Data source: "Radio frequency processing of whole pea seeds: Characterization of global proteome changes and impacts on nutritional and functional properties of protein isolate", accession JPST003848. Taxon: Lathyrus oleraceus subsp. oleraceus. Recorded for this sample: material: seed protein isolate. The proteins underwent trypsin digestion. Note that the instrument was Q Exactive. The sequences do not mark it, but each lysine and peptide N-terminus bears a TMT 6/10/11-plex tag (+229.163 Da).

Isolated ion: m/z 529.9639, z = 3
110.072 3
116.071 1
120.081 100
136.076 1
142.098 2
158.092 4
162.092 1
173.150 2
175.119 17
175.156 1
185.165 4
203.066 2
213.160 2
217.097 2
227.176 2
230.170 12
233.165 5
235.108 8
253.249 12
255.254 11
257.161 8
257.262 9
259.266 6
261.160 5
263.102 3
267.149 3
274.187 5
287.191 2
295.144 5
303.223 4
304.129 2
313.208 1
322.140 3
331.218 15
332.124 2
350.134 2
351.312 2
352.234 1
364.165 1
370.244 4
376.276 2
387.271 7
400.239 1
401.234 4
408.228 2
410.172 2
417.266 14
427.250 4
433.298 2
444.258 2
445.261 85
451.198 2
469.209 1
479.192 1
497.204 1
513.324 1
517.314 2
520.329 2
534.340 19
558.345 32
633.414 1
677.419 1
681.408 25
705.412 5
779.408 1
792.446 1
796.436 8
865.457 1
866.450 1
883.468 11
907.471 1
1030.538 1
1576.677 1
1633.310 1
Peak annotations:
175.119,y1
274.187,y2
387.271,y3
534.340,y4
681.408,y5
796.436,y6
883.468,y7
1030.538,y8
331.218,b1
445.261,b2
558.345,b3
705.412,b4
792.446,b5
907.471,b6
158.092,y1-NH3
257.161,y2-NH3
370.244,y3-NH3
517.314,y4-NH3
779.408,y6-NH3
865.457,y7-H2O
427.250,b2-H2O
303.223,a1
417.266,a2
677.419,a4
185.165,internal LV-CO
203.066,internal SN(+0.98)
213.160,internal LV
217.097,internal FS-H2O
233.165,internal IF-CO
235.108,internal FS
261.160,internal IF
263.102,internal N(+0.98)F
267.149,internal FF-CO
295.144,internal FF
332.124,internal FSN(+0.98)-H2O
350.134,internal FSN(+0.98)
408.228,internal FFL
410.172,internal N(+0.98)FF
497.204,internal FSN(+0.98)F
120.081,F immonium
230.170,tag ion
Assignment: TNIFSN(+0.98)FFLVR
Reliability: firm, 99%
Modifications: deamidation on N6 | Calculated monoisotopic mass: 1586.8660 Da | Mass error: +2.5 ppm | Protein: NADPH-dependent aldehyde reductase 1 (KIW84_040221, A0A9D4X4R2) | Measured neutral mass: 1586.870 Da